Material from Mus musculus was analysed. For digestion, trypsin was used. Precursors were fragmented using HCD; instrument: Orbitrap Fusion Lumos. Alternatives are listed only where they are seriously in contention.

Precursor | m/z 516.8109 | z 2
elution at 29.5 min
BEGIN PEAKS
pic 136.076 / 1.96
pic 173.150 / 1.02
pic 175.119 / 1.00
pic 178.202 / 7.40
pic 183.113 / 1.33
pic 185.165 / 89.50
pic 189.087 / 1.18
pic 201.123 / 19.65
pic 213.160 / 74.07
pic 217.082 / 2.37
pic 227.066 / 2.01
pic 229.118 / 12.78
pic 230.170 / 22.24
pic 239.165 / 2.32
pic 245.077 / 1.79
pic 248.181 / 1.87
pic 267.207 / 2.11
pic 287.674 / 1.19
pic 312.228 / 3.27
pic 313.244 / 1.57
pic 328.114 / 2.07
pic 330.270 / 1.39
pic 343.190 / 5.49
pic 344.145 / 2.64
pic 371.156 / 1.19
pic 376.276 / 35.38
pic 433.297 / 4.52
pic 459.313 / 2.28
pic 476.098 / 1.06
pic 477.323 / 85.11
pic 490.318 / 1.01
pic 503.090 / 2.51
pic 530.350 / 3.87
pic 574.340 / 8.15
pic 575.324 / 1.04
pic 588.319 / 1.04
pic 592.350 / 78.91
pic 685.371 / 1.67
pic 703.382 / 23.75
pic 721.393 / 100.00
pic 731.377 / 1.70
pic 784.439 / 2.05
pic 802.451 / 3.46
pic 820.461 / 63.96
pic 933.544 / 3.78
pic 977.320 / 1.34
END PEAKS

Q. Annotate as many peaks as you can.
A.
mz,ion
376.276,y1
477.323,y2
592.350,y3
721.393,y4
820.461,y5
933.544,y6
213.160,b2
312.228,b3
459.313,y2-H2O
574.340,y3-H2O
575.324,y3-NH3
703.382,y4-H2O
802.451,y5-H2O
185.165,a2
189.087,internal DT-CO
201.123,internal VE-CO
217.082,internal DT
227.066,internal ED-H2O
229.118,internal VE
245.077,internal ED
344.145,internal VED
230.170,tag ion

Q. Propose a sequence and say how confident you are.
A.
1. VLVEDTK[+229.1629], 99%

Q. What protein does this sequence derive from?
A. Talin-1 (Tln1, P26039), residues 2025 to 2031.

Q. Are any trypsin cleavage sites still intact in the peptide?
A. No site was missed.

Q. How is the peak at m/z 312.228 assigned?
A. The m/z 312.228 peak is b3, meaning the first 3 residues (VLV), charge 1+.